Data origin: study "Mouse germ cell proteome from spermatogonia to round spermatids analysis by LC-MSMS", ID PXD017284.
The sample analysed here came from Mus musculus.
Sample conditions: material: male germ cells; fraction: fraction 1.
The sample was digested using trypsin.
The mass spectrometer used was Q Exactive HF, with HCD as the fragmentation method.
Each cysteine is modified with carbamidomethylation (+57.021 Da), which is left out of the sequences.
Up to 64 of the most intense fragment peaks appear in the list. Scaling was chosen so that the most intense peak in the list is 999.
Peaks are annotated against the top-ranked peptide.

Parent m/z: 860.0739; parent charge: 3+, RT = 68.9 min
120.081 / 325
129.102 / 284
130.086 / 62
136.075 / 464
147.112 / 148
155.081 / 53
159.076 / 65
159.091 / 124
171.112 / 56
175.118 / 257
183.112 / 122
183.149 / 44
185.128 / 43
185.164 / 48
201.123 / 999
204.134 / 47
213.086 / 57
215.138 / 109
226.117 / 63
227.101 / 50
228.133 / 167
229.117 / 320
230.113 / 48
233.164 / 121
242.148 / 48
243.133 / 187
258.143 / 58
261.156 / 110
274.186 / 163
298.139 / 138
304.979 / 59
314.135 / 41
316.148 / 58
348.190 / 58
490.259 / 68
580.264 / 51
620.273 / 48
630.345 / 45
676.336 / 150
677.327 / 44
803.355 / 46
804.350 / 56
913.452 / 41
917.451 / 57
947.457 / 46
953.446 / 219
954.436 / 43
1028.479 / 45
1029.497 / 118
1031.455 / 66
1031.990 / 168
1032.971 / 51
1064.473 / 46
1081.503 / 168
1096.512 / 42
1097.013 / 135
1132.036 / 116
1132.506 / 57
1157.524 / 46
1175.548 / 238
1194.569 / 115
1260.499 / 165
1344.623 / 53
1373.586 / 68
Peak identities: 201.12 = a2 | 136.08 = Imm-Y | 229.12 = b2 | 175.12 = y1 | 1175.55 = y19++ | 953.45 = y7 | 1081.50 = y8 | 1031.99 = y16++ | 274.19 = y2 | 676.34 = y5 | 298.14 = b3-H2O | 159.09 = Imm-W | 1132.04 = y18++ | 1194.57 = y9 | 490.26 = y4 | 1031.46 = b9 | 159.08 = int(SA) | 226.12 = int(PQ) | 316.15 = b3 | 227.10 = int(EP) | 620.27 = b11-NH3++ | 242.15 = int(QL) | 1064.47 = y8-NH3 | 1096.51 = y17++
Interpretation: DISAETEREPQQLQNYWSEVR
Match confidence: 99%
Modified residues: none
Explained intensity: 55%
Protein: Protein FAM193A (Fam193a, Q3UMC7)
Taxon: Mus musculus
Stretches of unproven order: D1-I2, T6-E9, P10-Q12, N15-Y16, S18-E19